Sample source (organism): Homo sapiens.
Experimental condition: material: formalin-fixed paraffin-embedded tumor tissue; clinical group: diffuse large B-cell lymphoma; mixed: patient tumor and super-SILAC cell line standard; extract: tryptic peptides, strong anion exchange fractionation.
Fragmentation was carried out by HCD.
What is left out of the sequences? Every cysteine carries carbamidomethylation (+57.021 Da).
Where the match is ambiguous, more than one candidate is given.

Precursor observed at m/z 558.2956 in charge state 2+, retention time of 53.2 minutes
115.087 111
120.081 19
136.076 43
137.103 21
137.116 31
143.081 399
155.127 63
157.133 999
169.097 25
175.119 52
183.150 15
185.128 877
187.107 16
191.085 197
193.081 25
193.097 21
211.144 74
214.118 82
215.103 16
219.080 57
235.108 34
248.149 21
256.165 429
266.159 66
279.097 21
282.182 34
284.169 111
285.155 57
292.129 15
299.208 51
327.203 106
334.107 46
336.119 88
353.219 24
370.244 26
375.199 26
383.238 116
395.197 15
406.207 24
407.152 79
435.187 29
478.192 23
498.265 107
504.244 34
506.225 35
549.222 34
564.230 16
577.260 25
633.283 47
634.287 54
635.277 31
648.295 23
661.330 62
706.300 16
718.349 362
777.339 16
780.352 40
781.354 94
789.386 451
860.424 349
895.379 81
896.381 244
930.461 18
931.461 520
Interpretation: ALAARQ(+0.98)EAER, 75% / ALAAR(+0.98)QEAER, 20%
Measured neutral mass: 1114.577 Da
Explained peaks for the first candidate:
  157.133 a2
  185.128 b2
  931.461 y8
  789.386 y6
  256.165 b3
  143.081 internal AA
  860.424 y7
  115.087 internal AA-CO
  327.203 b4
  175.119 y1
  299.208 a4
  633.283 y5
  504.244 y4
  375.199 y3
  395.197 y6²⁺